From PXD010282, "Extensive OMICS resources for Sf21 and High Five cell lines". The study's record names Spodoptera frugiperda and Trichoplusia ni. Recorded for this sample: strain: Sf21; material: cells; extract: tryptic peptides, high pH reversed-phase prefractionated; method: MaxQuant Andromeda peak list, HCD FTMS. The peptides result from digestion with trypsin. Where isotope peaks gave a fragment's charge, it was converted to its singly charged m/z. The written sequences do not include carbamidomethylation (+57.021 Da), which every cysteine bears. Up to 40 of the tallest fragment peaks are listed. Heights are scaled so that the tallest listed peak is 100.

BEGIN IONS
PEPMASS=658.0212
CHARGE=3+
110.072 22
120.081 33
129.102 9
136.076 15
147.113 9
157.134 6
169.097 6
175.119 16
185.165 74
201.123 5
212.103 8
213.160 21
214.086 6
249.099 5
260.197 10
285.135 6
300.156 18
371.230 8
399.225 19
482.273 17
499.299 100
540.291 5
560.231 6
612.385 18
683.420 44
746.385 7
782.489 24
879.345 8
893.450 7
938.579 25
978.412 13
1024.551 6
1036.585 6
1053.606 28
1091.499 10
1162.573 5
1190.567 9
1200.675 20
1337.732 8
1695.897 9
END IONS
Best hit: LVFM(ox)QHFN(deam)GVVAIPNIR (0.99)
PTMs: oxidation on M4 and deamidation on N8 | Formula: C91H142N24O23S | Precursor mass error: +0.9 ppm | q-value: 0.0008 | Neutral mass: 1971.042 Da | Residues whose order the peaks leave open: L1-V2, F3-Q5, P14-I16
Fragment assignments: 110.072 -> imm. H | 120.081 -> imm. F | 175.119 -> y1 | 185.165 -> a2 | 212.103 -> PN internal | 213.160 -> b2 | 285.135 -> HF internal | 482.273 -> y4-NH3 | 499.299 -> y4 | 560.231 -> FM(ox)QH internal | 612.385 -> y5 | 683.420 -> y6 | 782.489 -> y7 | 938.579 -> y9 | 1036.585 -> y10-NH3 | 1053.606 -> y10 | 1091.499 -> b9 | 1162.573 -> a10 | 1190.567 -> b10 | 1200.675 -> y11 | 1337.732 -> y12 | 1695.897 -> y15-CH4SO